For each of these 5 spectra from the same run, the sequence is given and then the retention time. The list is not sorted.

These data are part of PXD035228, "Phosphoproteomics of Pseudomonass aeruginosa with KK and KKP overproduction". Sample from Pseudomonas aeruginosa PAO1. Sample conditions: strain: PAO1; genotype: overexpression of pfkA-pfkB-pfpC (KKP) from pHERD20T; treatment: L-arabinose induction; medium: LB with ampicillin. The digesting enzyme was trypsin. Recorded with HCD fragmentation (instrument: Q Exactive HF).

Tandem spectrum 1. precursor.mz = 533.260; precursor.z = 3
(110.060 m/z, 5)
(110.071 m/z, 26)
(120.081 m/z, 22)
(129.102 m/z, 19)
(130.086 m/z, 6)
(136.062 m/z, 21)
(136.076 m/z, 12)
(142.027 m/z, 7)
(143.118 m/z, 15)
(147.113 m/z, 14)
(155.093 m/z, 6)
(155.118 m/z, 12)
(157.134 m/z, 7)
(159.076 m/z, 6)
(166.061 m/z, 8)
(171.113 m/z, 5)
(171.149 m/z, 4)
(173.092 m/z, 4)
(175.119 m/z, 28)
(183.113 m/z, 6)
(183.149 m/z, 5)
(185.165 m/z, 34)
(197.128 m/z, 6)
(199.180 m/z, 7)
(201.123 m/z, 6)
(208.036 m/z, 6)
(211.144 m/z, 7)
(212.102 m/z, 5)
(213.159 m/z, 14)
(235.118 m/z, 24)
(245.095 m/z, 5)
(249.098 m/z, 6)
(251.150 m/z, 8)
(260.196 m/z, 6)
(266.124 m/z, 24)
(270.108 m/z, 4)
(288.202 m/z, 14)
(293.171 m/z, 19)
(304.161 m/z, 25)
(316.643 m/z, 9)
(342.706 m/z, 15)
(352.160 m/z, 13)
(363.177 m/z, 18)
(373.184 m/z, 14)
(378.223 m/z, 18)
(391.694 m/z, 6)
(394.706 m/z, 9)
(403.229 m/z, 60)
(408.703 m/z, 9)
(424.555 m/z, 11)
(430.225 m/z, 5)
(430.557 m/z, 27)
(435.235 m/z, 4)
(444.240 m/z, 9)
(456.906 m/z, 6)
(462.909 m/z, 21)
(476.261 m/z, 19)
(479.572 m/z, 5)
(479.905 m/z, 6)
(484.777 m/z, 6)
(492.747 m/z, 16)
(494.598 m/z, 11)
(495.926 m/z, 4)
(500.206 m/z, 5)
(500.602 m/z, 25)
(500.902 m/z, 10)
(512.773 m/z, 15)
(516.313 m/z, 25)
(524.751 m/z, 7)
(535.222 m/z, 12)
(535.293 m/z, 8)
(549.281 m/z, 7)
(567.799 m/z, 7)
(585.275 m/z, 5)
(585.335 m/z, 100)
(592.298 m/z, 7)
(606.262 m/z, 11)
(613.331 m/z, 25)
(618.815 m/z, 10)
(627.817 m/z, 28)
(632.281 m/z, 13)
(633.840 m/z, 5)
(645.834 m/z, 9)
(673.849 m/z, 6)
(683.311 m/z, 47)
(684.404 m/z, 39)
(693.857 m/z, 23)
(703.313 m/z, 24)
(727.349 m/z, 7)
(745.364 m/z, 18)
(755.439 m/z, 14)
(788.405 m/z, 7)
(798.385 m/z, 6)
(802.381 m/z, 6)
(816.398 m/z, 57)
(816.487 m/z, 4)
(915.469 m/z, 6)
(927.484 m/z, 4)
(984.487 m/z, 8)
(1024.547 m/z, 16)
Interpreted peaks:
y(1): 175.119
y(2): 304.161
y(3): 403.229
y(4): 516.313
y(5): 683.311
y(6)(2+): 391.694
b(2): 211.144
b(4): 476.261
b(7): 745.364
b(7)(2+): 373.184
b(8): 816.398
b(8)(2+): 408.703
b(9): 915.469
y(5)-H3PO4: 585.335
y(5)-H3PO4(2+): 293.171
y(6)-H3PO4: 684.404
y(6)-H3PO4(2+): 342.706
y(7)-H3PO4: 755.439
y(7)-H3PO4(2+): 378.223
y(9)-H3PO4: 927.484
y(10)-H3PO4: 1024.547
y(10)-H3PO4(2+): 512.773
y(13)-H3PO4(2+): 693.857
b(7)-H2O: 727.349
b(8)-H2O: 798.385
b(10)-H3PO4: 984.487
b(10)-H3PO4(2+): 492.747
a(2): 183.149
a(8): 788.405
precursor-H3PO4(3+): 500.602
int AV-CO: 143.118
int AV: 171.113
int LV-CO: 185.165
int LV: 213.159
int PH: 235.118
int HQ: 266.124
int PGD: 270.108
int PHQ: 363.177
int PHQPGD: 632.281
immonium H: 110.071
Potential peptides: {"IPHQPGDAVS(ph)LVER": "99%"}
Recorded at 55.9 min

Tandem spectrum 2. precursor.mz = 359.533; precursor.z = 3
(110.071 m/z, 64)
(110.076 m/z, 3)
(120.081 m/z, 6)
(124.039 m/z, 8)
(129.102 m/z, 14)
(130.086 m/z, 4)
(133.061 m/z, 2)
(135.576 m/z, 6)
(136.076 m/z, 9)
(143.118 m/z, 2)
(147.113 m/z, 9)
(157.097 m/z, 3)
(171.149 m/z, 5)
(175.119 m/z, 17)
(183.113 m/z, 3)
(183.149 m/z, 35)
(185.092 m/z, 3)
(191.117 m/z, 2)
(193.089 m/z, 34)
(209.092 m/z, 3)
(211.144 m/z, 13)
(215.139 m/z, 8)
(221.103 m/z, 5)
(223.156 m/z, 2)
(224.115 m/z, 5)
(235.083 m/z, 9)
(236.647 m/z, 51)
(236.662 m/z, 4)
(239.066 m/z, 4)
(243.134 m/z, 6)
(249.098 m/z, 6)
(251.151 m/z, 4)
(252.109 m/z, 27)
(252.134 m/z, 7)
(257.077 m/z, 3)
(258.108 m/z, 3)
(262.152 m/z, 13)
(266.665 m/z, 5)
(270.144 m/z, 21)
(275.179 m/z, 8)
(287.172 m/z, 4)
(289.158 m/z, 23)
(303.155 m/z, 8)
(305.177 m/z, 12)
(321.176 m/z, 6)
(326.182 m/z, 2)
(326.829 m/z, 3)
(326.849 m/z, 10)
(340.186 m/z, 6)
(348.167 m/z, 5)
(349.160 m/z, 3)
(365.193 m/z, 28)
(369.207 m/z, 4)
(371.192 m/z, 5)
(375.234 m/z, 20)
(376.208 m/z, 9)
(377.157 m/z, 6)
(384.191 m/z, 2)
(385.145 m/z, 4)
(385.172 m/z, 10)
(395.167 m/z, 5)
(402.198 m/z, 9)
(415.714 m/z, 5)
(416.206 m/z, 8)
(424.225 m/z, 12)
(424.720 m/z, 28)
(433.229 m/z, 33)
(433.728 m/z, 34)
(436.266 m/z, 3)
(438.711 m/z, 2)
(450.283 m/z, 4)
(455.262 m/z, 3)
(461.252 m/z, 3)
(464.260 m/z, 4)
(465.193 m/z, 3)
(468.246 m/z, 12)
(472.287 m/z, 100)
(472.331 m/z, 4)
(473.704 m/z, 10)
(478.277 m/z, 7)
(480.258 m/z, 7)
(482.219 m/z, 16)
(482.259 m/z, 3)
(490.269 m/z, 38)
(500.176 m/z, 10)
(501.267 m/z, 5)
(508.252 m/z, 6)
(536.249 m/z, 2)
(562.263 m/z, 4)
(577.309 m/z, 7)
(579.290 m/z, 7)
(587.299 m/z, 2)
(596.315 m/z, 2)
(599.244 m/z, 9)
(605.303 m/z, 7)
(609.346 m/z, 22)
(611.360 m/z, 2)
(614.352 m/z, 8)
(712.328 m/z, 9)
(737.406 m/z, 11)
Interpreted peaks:
y(1): 175.119
y(2): 262.152
y(3): 375.234
y(4): 472.287
y(4)(2+): 236.647
y(5): 609.346
y(5)(2+): 305.177
y(6): 737.406
y(6)(2+): 369.207
y(7)(2+): 433.728
y(8)(2+): 490.269
b(2): 211.144
b(3): 340.186
b(4): 468.246
b(5): 605.303
b(5)(2+): 303.155
y(4)-NH3: 455.262
y(7)-H2O(2+): 424.720
b(5)-H2O: 587.299
a(2): 183.149
a(5): 577.309
int LE-CO: 215.139
int LE: 243.134
int EQ: 258.108
int LEQ: 371.192
int EQH-H2O: 377.157
int EQH: 395.167
int LEQH: 508.252
immonium H: 110.071
Potential peptides: {"PLEQHPLSR": "99%"}
Recorded at 18.9 min

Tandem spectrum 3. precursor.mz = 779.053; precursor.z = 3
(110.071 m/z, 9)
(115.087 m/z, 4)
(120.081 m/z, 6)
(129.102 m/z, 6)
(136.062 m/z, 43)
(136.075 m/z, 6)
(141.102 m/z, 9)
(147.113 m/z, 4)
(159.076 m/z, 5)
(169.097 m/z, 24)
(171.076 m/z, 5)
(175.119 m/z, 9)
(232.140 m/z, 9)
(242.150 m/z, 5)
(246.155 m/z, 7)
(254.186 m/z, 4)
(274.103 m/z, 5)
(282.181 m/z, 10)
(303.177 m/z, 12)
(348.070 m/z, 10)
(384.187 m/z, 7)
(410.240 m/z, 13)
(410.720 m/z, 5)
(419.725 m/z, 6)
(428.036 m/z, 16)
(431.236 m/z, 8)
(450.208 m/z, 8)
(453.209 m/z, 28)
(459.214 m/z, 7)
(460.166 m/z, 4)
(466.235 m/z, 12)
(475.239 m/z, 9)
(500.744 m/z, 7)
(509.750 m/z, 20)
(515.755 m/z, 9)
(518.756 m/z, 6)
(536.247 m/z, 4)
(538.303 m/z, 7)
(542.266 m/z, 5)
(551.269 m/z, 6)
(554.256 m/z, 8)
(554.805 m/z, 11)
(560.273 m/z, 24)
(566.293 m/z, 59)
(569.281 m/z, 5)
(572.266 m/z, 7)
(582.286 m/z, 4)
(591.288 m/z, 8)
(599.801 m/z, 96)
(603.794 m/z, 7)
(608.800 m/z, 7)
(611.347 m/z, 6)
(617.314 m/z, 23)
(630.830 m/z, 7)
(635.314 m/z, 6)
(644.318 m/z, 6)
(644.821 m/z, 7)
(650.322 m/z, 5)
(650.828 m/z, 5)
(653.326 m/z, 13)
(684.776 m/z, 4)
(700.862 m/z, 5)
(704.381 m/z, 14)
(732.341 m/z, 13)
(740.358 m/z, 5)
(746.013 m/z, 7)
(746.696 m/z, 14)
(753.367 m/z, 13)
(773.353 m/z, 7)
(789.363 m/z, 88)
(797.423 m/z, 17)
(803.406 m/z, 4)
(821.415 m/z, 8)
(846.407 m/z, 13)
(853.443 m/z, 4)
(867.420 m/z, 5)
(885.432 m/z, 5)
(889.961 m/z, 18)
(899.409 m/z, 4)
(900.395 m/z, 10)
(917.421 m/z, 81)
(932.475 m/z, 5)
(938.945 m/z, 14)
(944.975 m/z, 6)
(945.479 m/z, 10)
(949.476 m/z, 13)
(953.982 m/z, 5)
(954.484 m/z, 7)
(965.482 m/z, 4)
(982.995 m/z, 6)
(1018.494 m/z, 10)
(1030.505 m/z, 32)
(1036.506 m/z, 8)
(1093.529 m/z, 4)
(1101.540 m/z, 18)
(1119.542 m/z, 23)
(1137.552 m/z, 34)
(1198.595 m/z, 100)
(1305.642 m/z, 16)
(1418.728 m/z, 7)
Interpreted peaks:
y(1): 175.119
y(2): 232.140
y(3): 303.177
y(4): 431.236
y(5): 617.314
y(6): 732.341
y(7): 789.363
y(8): 917.421
y(8)(2+): 459.214
y(9): 1030.505
y(9)(2+): 515.755
y(10): 1101.540
y(10)(2+): 551.269
y(11): 1198.595
y(11)(2+): 599.801
y(12)(2+): 650.322
y(17)(2+): 885.432
b(4): 453.209
b(5): 566.293
b(8): 821.415
b(9): 949.476
b(9)(2+): 475.239
b(10): 1036.506
b(10)(2+): 518.756
b(11): 1137.552
b(11)(2+): 569.281
b(13): 1305.642
b(13)(2+): 653.326
b(14): 1418.728
y(8)-H2O: 899.409
y(8)-NH3: 900.395
y(8)-H2O(2+): 450.208
y(10)-H2O(2+): 542.266
y(11)-NH3(2+): 591.288
b(8)-H2O: 803.406
b(9)-H2O(2+): 466.235
b(10)-H2O: 1018.494
b(10)-H2O(2+): 509.750
b(11)-H2O: 1119.542
b(11)-H2O(2+): 560.273
b(12)-H2O(2+): 608.800
b(13)-H2O(2+): 644.318
b(14)-H2O(2+): 700.862
int PA-CO: 141.102
int GT: 159.076
int PA: 169.097
int IQ: 242.150
int PAI: 282.181
int PGTQ: 384.187
int PAIQ: 410.240
int PGTQST: 572.266
int PAIQGD: 582.286
immonium H: 110.071
b(13)-H2O(2+) M+1: 644.821
y(12)(2+) M+1: 650.828
Potential peptides: {"SDLHIPGTQSTPAIQGDWQAGR": "99%"}
Recorded at 70.7 min

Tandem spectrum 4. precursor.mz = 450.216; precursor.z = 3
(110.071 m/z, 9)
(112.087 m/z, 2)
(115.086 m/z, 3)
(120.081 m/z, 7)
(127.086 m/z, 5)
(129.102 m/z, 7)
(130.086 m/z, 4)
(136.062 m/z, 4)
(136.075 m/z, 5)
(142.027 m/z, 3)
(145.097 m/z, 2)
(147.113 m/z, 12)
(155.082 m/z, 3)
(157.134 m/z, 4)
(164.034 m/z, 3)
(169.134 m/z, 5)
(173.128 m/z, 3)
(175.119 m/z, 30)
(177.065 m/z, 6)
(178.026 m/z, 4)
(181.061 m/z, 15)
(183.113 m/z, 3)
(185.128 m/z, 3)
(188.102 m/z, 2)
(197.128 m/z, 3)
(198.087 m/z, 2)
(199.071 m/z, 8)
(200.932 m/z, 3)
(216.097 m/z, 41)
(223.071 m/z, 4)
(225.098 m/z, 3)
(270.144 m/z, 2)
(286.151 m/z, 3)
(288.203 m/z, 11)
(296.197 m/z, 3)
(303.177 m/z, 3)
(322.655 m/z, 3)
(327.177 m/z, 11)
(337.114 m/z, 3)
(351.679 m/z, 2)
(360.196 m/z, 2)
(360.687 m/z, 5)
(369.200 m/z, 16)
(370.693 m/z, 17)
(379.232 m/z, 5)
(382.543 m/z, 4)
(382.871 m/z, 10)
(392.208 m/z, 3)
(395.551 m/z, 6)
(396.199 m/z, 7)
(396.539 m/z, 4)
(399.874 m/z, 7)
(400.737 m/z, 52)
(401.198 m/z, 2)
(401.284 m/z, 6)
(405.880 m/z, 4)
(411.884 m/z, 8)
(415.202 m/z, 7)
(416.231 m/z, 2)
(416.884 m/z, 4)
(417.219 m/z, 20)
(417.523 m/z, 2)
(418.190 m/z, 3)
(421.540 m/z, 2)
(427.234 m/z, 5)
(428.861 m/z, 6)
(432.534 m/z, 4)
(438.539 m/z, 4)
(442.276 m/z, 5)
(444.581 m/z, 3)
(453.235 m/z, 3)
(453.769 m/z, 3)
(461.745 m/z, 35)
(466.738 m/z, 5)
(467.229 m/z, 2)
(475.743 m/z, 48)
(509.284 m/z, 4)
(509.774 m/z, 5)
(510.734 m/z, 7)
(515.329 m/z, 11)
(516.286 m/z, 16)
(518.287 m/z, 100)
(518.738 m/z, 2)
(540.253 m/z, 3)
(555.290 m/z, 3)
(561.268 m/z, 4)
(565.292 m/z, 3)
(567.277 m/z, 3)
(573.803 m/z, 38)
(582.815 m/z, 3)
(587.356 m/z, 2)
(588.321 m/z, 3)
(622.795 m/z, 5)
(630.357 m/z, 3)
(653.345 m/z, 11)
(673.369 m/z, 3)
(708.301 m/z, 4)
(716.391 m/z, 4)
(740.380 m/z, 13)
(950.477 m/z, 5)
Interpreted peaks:
y(1): 175.119
y(2): 303.177
y(3): 417.219
y(4): 516.286
y(5): 653.345
y(5)(2+): 327.177
y(6): 740.380
y(6)(2+): 370.693
y(7)(2+): 427.234
y(8)(2+): 510.734
y(9)(2+): 567.277
b(2): 216.097
y(2)-NH3: 286.151
y(8)-H3PO4(2+): 461.745
y(9)-H3PO4(2+): 518.287
y(10)-NH3(2+): 622.795
b(2)-H2O: 198.087
b(2)-NH3: 199.071
a(2): 188.102
int SH: 225.098
immonium H: 110.071
immonium R-NH3: 112.087
Potential peptides: {"SQLS(ph)LSHVNQR": "99%"}
Recorded at 36.4 min

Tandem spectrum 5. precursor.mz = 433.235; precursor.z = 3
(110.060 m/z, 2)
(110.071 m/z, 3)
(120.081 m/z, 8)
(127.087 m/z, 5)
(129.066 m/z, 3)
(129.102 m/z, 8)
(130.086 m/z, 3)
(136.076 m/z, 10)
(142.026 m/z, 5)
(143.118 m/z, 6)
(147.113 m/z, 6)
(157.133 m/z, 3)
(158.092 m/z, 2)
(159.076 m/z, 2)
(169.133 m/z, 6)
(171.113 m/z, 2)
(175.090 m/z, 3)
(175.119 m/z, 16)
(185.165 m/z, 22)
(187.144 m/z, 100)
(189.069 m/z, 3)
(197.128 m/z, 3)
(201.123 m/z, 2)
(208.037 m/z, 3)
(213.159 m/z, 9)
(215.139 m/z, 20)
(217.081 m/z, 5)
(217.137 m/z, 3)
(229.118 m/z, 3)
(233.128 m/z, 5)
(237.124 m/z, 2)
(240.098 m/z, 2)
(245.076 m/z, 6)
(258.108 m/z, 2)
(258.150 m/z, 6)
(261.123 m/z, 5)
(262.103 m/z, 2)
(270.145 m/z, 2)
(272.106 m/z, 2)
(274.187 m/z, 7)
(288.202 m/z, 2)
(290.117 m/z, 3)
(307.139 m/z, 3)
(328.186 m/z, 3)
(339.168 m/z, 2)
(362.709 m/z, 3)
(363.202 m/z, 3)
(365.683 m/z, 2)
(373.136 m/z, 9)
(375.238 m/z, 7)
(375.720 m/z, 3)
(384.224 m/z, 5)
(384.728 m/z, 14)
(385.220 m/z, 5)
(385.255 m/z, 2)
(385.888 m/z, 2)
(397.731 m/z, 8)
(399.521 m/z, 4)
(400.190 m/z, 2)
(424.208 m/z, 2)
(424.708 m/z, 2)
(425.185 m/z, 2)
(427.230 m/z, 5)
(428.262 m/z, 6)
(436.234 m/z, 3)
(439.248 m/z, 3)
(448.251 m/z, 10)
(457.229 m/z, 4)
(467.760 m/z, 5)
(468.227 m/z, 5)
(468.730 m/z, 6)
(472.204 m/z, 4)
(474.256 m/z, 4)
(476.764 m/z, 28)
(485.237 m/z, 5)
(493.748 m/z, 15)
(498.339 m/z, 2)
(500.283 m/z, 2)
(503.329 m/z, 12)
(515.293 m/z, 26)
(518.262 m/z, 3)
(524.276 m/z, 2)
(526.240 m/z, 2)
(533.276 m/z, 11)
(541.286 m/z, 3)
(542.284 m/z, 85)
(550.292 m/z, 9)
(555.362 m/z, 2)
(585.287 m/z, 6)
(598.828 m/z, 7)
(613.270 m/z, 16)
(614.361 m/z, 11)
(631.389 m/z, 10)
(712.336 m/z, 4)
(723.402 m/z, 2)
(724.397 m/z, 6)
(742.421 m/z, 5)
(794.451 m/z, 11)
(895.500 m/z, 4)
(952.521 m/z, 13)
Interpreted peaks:
y(1): 175.119
y(2): 288.202
y(3): 375.238
y(4): 503.329
y(5): 631.389
y(6): 794.451
y(6)(2+): 397.731
y(7): 895.500
y(7)(2+): 448.251
y(8): 952.521
y(8)(2+): 476.764
y(9)(2+): 542.284
y(10)(2+): 598.828
b(2): 215.139
y(1)-NH3: 158.092
y(5)-NH3: 614.361
y(7)-H2O(2+): 439.248
y(8)-H2O(2+): 467.760
y(9)-H2O(2+): 533.276
b(2)-H2O: 197.128
a(2): 187.144
precursor-H2O(3+): 427.230
int GT: 159.076
int MG: 189.069
int SL: 201.123
int MGT-H2O: 272.106
int MGT: 290.117
immonium Y: 136.076
Potential peptides: {"TLMGTYQKSLR": "99%"}
Recorded at 39.2 min